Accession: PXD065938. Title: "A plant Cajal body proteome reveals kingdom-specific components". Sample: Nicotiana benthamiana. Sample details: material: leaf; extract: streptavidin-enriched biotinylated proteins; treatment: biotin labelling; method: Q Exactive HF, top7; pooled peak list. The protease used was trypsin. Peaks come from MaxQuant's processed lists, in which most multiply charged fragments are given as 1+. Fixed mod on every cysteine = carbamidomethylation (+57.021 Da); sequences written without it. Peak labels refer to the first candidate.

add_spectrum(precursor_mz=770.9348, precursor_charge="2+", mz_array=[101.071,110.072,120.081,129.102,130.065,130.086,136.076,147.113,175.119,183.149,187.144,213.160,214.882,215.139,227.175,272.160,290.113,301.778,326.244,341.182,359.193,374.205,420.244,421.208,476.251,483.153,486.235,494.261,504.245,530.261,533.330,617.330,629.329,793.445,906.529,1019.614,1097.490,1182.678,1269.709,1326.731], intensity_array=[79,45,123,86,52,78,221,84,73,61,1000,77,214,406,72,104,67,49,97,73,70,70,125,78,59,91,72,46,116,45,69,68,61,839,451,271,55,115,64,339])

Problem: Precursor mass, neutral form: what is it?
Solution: Subtract 1.00728 from the m/z and multiply the result by 2: 1539.855 Da.

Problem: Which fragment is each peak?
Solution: a2 at 187.14, y7 at 793.45, y8 at 906.53, b2 at 215.14, y12 at 1326.73, y9 at 1019.61, Y immonium at 136.08, y4 at 420.24, b5-18 at 504.25, y10 at 1182.68, b3 at 272.16, y1-18 at 129.10, y1 at 147.11, y1-17 at 130.09, int(LGSY) at 421.21, b4-18 at 341.18, int(IL) at 227.18, int(LPY) at 374.21, b4 at 359.19, y5 at 533.33, b6-18 at 617.33, y11 at 1269.71

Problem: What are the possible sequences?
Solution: TLGSYILPYISSVK (prob. 99%)

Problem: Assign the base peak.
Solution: It is a2 at m/z 187.144: the first 2 residues (TL), charge 1+, minus CO.

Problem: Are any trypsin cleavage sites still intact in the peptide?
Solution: The peptide contains none.